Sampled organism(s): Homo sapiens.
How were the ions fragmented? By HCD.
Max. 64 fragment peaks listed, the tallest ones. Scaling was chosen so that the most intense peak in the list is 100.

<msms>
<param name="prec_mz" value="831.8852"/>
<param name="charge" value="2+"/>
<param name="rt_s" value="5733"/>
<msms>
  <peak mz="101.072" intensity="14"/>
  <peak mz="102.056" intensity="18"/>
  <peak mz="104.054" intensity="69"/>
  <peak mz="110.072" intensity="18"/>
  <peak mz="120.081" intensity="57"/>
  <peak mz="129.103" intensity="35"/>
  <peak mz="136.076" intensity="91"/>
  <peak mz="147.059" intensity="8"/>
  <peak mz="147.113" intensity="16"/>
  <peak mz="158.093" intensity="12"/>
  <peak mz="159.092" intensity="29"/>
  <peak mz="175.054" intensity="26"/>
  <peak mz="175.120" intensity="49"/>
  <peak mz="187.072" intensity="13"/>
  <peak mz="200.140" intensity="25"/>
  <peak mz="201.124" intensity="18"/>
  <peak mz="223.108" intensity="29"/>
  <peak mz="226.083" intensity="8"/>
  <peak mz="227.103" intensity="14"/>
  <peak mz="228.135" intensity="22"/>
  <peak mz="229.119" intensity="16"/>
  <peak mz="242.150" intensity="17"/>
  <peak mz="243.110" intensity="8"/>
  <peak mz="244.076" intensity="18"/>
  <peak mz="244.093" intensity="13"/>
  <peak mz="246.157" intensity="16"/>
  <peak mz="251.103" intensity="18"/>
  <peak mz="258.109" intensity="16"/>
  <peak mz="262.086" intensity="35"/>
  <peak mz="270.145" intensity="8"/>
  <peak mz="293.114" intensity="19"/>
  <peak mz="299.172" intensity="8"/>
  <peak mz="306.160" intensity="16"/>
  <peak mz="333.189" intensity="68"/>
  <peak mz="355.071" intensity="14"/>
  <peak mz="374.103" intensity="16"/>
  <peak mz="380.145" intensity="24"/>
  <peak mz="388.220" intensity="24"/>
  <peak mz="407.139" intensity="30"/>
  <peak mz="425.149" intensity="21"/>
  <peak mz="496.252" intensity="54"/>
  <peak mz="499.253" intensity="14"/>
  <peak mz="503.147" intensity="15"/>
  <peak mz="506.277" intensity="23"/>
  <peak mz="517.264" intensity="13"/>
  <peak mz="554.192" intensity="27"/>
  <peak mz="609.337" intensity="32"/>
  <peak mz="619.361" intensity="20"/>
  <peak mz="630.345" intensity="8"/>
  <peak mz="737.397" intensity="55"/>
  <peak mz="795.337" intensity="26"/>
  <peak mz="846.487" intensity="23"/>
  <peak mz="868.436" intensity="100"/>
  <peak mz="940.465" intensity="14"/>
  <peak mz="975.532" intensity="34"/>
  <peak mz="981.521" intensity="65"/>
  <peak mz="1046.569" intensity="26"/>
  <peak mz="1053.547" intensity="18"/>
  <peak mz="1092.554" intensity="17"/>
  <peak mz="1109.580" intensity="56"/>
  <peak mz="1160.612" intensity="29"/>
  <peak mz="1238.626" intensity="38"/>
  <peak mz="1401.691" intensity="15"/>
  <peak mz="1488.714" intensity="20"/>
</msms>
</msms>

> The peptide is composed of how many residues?
13 residues.

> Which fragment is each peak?
175.120 is y(1), 246.157 is y(2), 333.189 is y(3), 496.252 is y(4), 609.337 is y(5), 737.397 is y(6), 868.436 is y(7), 981.521 is y(8), 1109.580 is y(9), 1238.626 is y(10), 1401.691 is y(11), 1488.714 is y(12), 175.054 is b(1), 262.086 is b(2), 425.149 is b(3), 554.192 is b(4), 795.337 is b(6), 158.093 is y(1)-NH3, 1092.554 is y(9)-NH3, 244.076 is b(2)-H2O, 407.139 is b(3)-H2O, 147.059 is a(1), 223.108 is SY-CO internal, 242.150 is QL internal, 251.103 is SY internal, 258.109 is EQ internal, 293.114 is YE internal, 380.145 is SYE internal, 101.072 is Q immonium, 102.056 is E immonium, 104.054 is M immonium, 136.076 is Y immonium

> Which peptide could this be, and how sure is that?
[Carbamyl]-MSYEQLMQLYSAR (confident, 99%)